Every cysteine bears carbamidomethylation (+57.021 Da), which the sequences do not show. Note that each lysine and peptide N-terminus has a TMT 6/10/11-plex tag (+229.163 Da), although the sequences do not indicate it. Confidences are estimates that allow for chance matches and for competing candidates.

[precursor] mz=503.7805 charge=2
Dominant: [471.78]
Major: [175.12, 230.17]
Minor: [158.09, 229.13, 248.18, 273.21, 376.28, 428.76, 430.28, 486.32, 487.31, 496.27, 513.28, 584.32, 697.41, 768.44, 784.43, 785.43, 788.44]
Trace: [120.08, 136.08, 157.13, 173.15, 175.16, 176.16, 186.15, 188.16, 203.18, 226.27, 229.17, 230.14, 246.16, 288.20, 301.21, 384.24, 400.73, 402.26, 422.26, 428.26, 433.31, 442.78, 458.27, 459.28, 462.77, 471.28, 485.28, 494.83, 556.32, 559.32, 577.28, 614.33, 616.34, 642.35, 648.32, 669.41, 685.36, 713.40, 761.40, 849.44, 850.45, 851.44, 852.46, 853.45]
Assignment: AM(ox)EALAR 99%
Mods: oxidation on M2 | Elemental formula: C39[13C]4H76N11[15N]O13S | Precursor error: -1.5 ppm | Bonds covered: 6 of 6 | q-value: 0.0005 | Protein match: Probable ATP-dependent RNA helicase DDX46 (DDX46, Q7L014) | Protein's organism: Homo sapiens
Identified fragments: {"471.78": "p-CH4SO^2", "230.17": "tag ion", "175.12": "y1", "584.32": "b4-CH4SO", "697.41": "b5-CH4SO", "158.09": "y1-NH3", "513.28": "b3-CH4SO", "430.28": "y4", "273.21": "a1", "229.13": "y2-NH3", "559.32": "y5", "301.21": "b1", "648.32": "b4", "642.35": "y6-CH4SO", "577.28": "b3", "761.40": "b5", "246.16": "y2", "384.24": "b2-CH4SO"}

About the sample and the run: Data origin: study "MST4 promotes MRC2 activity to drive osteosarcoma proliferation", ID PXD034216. Organism(s): Homo sapiens. Recorded for this sample: strain: SaOS-2; material: osteosarcoma cells; tmt mix: MST4 overexpression and empty vector control, three replicates each. Enzyme: trypsin. Fragmentation by HCD; spectra measured on Orbitrap Fusion.